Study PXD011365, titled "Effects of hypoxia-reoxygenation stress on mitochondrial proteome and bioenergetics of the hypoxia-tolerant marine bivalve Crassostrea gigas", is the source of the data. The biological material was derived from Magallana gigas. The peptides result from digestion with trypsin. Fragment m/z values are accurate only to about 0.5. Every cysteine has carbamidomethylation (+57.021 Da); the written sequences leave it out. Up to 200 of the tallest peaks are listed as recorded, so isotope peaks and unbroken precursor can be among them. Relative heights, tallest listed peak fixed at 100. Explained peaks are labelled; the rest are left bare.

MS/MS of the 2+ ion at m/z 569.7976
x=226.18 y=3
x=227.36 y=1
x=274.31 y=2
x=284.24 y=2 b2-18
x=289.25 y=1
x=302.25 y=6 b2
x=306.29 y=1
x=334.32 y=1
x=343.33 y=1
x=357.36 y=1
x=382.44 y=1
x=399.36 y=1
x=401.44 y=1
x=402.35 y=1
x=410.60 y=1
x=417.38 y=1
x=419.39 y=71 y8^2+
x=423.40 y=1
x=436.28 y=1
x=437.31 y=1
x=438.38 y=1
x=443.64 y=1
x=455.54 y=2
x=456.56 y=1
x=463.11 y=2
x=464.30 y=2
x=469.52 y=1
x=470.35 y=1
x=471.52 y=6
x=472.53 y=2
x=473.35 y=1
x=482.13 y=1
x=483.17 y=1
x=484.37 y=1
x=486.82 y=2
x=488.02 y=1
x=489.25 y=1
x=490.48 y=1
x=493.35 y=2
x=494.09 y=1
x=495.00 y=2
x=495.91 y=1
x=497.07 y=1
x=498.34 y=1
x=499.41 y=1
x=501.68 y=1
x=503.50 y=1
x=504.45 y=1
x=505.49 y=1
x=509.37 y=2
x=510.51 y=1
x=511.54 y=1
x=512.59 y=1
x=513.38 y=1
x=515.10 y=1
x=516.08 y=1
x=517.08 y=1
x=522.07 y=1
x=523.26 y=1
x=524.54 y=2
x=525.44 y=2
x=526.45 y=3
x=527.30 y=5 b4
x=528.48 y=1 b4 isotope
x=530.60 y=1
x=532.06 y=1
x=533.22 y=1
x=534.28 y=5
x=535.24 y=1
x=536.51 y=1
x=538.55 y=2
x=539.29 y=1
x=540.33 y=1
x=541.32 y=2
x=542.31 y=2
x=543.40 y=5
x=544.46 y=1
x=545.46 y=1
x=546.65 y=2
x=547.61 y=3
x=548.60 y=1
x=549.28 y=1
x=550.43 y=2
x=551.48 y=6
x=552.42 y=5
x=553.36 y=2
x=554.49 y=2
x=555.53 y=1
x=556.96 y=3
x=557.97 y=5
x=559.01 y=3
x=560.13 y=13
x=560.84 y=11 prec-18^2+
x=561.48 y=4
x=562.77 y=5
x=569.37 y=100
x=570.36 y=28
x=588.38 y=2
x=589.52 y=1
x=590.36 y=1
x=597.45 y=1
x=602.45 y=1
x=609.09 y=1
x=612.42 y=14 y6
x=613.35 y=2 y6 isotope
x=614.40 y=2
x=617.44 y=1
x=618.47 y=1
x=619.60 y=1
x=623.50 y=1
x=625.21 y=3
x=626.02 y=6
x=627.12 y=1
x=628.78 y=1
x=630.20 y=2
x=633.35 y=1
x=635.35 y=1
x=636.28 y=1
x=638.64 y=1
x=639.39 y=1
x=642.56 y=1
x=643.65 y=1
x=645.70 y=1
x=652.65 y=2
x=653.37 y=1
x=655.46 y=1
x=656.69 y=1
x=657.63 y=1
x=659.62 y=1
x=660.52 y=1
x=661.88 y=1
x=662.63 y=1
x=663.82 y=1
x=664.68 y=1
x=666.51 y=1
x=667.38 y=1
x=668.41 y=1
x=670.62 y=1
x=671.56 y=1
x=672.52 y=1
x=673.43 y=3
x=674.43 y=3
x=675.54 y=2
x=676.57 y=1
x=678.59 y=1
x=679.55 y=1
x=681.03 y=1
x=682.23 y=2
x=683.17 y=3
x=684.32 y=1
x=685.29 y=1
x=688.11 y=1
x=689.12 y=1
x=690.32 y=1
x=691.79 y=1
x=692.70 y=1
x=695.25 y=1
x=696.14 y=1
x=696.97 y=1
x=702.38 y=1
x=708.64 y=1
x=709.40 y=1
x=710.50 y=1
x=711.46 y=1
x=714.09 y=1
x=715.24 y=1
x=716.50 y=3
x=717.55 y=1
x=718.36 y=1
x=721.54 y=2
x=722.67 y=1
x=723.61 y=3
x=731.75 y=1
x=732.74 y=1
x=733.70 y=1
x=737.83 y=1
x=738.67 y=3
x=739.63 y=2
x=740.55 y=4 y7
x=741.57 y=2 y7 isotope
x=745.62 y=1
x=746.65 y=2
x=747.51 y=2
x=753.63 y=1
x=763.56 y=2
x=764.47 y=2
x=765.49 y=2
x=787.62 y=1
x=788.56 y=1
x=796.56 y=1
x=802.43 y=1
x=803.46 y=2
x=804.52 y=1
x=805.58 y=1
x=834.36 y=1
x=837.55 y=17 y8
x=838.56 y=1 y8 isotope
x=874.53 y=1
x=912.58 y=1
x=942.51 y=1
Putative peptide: DWPQPPITGK, probability 99%
Modified residues: none
Chemical formula: C53H79N13O15
Calculated mass: 1137.5819 Da
Share of listed intensity explained: 25%
Bond coverage: 3 of 9
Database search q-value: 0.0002
Taxon: Magallana gigas